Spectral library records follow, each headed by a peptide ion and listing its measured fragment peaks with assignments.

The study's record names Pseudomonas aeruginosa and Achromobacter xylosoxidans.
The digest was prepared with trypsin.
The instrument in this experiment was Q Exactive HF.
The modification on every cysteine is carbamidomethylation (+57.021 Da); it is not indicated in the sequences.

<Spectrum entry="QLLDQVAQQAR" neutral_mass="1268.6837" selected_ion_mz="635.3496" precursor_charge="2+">
<peak_list>
  <peak mz="100.973" intensity="5"/>
  <peak mz="101.072" intensity="7" ann="a1"/>
  <peak mz="175.119" intensity="14" ann="y1"/>
  <peak mz="196.144" intensity="20"/>
  <peak mz="197.128" intensity="20"/>
  <peak mz="214.155" intensity="49" ann="a2"/>
  <peak mz="217.792" intensity="5"/>
  <peak mz="224.138" intensity="21" ann="b2-H2O"/>
  <peak mz="225.124" intensity="7" ann="b2-NH3"/>
  <peak mz="229.118" intensity="10" ann="int. LD"/>
  <peak mz="242.150" intensity="26" ann="b2"/>
  <peak mz="244.092" intensity="9" ann="int. DQ"/>
  <peak mz="246.155" intensity="8" ann="y2"/>
  <peak mz="303.100" intensity="6"/>
  <peak mz="306.440" intensity="4"/>
  <peak mz="334.479" intensity="5"/>
  <peak mz="338.206" intensity="16" ann="b3-NH3"/>
  <peak mz="355.233" intensity="11" ann="b3"/>
  <peak mz="357.177" intensity="13" ann="int. LDQ"/>
  <peak mz="374.214" intensity="19" ann="y3"/>
  <peak mz="398.832" intensity="5"/>
  <peak mz="452.249" intensity="19" ann="b4-H2O"/>
  <peak mz="453.235" intensity="19" ann="b4-NH3"/>
  <peak mz="470.260" intensity="9" ann="b4"/>
  <peak mz="502.270" intensity="25" ann="y4"/>
  <peak mz="573.309" intensity="100" ann="y5"/>
  <peak mz="580.305" intensity="8" ann="b5-H2O"/>
  <peak mz="581.295" intensity="9" ann="b5-NH3"/>
  <peak mz="626.342" intensity="39" ann="precursor-H2O^2"/>
  <peak mz="672.380" intensity="45" ann="y6"/>
  <peak mz="673.373" intensity="13"/>
  <peak mz="679.373" intensity="5" ann="b6-H2O"/>
  <peak mz="783.407" intensity="13" ann="y7-NH3"/>
  <peak mz="800.439" intensity="47" ann="y7"/>
  <peak mz="898.438" intensity="6" ann="y8-NH3"/>
  <peak mz="915.462" intensity="68" ann="y8"/>
  <peak mz="1028.544" intensity="69" ann="y9"/>
  <peak mz="1111.482" intensity="5"/>
</peak_list>
</Spectrum>
Reliability: 0.99

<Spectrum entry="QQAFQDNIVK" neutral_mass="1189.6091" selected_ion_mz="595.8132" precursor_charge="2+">
<peak_list>
  <peak mz="84.045" intensity="54" ann="imm. Q-NH3"/>
  <peak mz="84.082" intensity="23" ann="imm. K-NH3"/>
  <peak mz="86.097" intensity="40" ann="imm. L/I"/>
  <peak mz="89.186" intensity="21"/>
  <peak mz="92.761" intensity="17"/>
  <peak mz="101.072" intensity="17" ann="a1"/>
  <peak mz="117.036" intensity="16"/>
  <peak mz="118.594" intensity="16"/>
  <peak mz="120.081" intensity="43" ann="imm. F"/>
  <peak mz="129.066" intensity="30"/>
  <peak mz="129.102" intensity="22" ann="y1-H2O"/>
  <peak mz="130.087" intensity="19" ann="y1-NH3"/>
  <peak mz="146.093" intensity="34"/>
  <peak mz="147.113" intensity="62" ann="y1"/>
  <peak mz="178.054" intensity="39"/>
  <peak mz="240.098" intensity="100" ann="b2-NH3"/>
  <peak mz="246.182" intensity="49" ann="y2"/>
  <peak mz="285.011" intensity="30"/>
  <peak mz="311.135" intensity="79" ann="b3-NH3"/>
  <peak mz="355.071" intensity="42"/>
  <peak mz="357.069" intensity="58"/>
  <peak mz="384.776" intensity="21"/>
  <peak mz="416.184" intensity="18"/>
  <peak mz="430.206" intensity="25"/>
  <peak mz="457.041" intensity="16"/>
  <peak mz="473.306" intensity="26" ann="y4"/>
  <peak mz="524.159" intensity="18"/>
  <peak mz="586.808" intensity="60" ann="precursor-H2O^2"/>
  <peak mz="587.602" intensity="20"/>
  <peak mz="588.337" intensity="64" ann="y5"/>
  <peak mz="699.361" intensity="24" ann="y6-NH3"/>
  <peak mz="700.300" intensity="26" ann="b6-H2O"/>
  <peak mz="716.391" intensity="45" ann="y6"/>
  <peak mz="779.494" intensity="20"/>
  <peak mz="814.343" intensity="47" ann="b7-H2O"/>
  <peak mz="831.304" intensity="19"/>
  <peak mz="863.457" intensity="44" ann="y7"/>
  <peak mz="934.499" intensity="68" ann="y8"/>
</peak_list>
</Spectrum>
Reliability: 0.99